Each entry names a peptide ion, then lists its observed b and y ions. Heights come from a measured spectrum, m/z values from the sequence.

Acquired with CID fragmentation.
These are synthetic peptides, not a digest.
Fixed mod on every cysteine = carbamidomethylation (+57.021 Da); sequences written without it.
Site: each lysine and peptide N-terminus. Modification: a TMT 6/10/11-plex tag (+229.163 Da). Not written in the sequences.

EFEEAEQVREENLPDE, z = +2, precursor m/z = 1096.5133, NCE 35
359.213=0.086 = b1|360.140=0.052 = y3|473.224=0.017 = y4|506.281=0.121 = b2|587.267=0.034 = y5
614.794=0.017 = y10++|635.324=0.293 = b3|674.341=0.103 = b9++|679.315=0.034 = y11++|716.310=0.034 = y6
738.862=0.138 = b10++|764.366=0.328 = b4|779.355=0.017 = y13++|803.383=0.414 = b11++|835.404=0.224 = b5
843.876=0.069 = y14++|845.352=0.034 = y7|860.405=0.466 = b12++|916.947=0.655 = b13++|917.411=0.396 = y15++
964.446=0.396 = b6|965.473=0.241 = b14++|1001.453=0.224 = y8|1022.987=1.000 = b15++|1100.522=0.017 = y9
1191.573=0.190 = b8|1228.580=0.103 = y10|1347.674=0.052 = b9|1357.623=0.103 = y11|1428.660=0.190 = y12
1476.717=0.052 = b10|1557.703=0.155 = y13|1605.759=0.069 = b11|1686.745=0.069 = y14|1719.802=0.034 = b12
1832.886=0.086 = b13|1833.814=0.172 = y15

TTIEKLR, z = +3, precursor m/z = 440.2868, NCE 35
175.119=0.240 = y1|288.203=0.030 = y2|323.234=0.360 = y3++|331.218=0.050 = b1|387.755=0.070 = y4++
432.266=0.170 = b2|444.297=0.020 = y5++|494.821=0.090 = y6++|516.329=1.000 = b5++|545.350=0.340 = b3
572.871=0.920 = b6++|645.461=0.010 = y3|674.392=0.210 = b4|988.635=0.010 = y6

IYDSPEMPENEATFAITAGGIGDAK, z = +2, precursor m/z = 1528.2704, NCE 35
447.313=0.310 = y2|506.318=0.080 = b2|562.340=0.020 = y3|619.361=0.180 = y4|621.345=1.000 = b3
708.377=0.280 = b4|732.445=0.050 = y5|789.467=0.120 = y6|805.429=0.030 = b5|846.488=0.360 = y7
917.525=0.290 = y8|934.472=0.510 = b6|1018.573=0.610 = y9|1065.512=0.610 = b7|1131.657=0.260 = y10
1162.565=0.020 = b8|1174.586=0.030 = y21++|1202.694=0.460 = y11|1218.102=0.010 = y22++|1291.608=0.120 = b9
1349.763=0.200 = y12|1405.651=0.140 = b10|1450.810=0.320 = y13|1534.693=0.040 = b11|1605.730=0.130 = b12
1650.890=0.110 = y15|1706.778=0.110 = b13|1764.933=0.120 = y16|1853.847=0.120 = b14|1893.976=0.030 = y17
1924.884=0.230 = b15|1991.028=0.550 = y18

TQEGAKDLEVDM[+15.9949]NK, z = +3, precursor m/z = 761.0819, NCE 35
588.319=0.100 = b3|594.835=0.700 = b7++|637.354=0.200 = y3|715.898=0.400 = b9++|716.378=0.500 = b5
765.432=0.100 = b10++|822.946=1.000 = b11++|847.463=0.100 = y11++|1093.576=0.100 = y7

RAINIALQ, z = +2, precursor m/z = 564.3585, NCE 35
260.160=0.100 = y2|331.198=0.010 = y3|342.721=0.110 = b4++|386.271=0.030 = b1|399.263=0.200 = b5++
434.782=0.970 = b6++|457.308=0.030 = b2|491.324=1.000 = b7++|570.393=0.020 = b3|684.435=0.080 = b4
797.519=0.120 = b5|868.557=0.480 = b6|981.641=0.400 = b7